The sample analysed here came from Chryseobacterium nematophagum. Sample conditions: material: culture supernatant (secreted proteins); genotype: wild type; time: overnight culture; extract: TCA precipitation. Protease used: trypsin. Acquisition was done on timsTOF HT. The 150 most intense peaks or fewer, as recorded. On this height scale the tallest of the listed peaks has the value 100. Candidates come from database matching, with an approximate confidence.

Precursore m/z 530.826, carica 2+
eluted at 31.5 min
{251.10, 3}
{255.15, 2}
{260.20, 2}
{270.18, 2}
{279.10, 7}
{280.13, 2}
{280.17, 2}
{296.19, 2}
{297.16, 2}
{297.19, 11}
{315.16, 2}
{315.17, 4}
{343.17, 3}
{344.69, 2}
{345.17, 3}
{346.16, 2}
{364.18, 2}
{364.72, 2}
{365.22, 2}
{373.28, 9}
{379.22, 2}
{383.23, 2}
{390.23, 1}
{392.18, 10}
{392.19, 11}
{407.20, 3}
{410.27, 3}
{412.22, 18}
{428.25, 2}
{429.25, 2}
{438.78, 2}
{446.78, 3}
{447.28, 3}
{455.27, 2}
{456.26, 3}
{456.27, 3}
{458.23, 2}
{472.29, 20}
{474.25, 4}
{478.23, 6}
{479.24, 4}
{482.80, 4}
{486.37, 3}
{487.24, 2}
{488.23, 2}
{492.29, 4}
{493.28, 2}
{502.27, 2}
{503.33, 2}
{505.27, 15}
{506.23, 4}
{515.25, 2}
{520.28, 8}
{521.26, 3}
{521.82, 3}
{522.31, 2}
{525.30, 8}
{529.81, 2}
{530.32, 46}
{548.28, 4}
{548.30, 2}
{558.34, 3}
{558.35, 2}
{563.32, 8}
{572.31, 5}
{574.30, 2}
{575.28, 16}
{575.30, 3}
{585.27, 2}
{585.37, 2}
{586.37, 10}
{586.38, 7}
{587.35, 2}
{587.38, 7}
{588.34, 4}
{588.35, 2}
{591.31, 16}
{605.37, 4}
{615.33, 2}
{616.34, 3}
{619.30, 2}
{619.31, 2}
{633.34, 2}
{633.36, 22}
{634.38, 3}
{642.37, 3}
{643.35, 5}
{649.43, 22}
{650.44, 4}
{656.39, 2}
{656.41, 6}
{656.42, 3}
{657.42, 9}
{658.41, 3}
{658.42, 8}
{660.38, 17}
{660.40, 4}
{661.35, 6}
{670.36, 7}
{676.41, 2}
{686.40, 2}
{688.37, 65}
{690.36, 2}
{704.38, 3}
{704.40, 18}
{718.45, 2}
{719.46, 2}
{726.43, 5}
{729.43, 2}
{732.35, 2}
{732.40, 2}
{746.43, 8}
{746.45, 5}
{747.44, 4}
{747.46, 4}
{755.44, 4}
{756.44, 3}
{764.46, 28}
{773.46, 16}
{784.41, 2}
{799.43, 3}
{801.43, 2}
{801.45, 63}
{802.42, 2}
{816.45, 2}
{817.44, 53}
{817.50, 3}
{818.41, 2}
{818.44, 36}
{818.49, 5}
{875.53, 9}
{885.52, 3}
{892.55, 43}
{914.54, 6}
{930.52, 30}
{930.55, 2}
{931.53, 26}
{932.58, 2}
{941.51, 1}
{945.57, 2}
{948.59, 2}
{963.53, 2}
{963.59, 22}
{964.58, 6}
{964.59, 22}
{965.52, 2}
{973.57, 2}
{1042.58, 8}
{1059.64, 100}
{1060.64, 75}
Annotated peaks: y2 = 260.20 | b3-NH3 = 280.17 | b3 = 297.19 | internal-AKD = 315.17 | b6^2 = 344.69 | y3 = 373.28 | internal-DYL = 392.18 | b4 = 412.22 | y7^2 = 446.78 | internal-AKDY = 478.23 | internal-AKDY M+1 = 479.24 | y4 = 486.37 | internal-YLII = 503.33 | internal-DYLI = 505.27 | internal-KDYL = 520.28 | prec-H2O^2 = 521.82 | prec-NH3^2 = 522.31 | b5 = 575.28 | y5 = 649.43 | a6 = 660.38 | b6-H2O = 670.36 | b6 = 688.37 | y6-H2O = 746.45 | y6-H2O M+1 = 747.46 | y6 = 764.46 | a7 = 773.46 | b7 = 801.45 | y7-NH3 = 875.53 | y7 = 892.55 | b8 = 914.54 | y8-H2O = 945.57 | y8 = 963.59 | y8 M+1 = 964.59 | prec = 1060.64
Sequence: PAKDYLIIK
Probability correct: 99%
Runners-up: n/a
Mods: none
Chemical formula: C51H85N11O13
Calculated mass: 1059.6328 Da
Share of listed intensity explained: 43%
Bonds covered: 8 of 8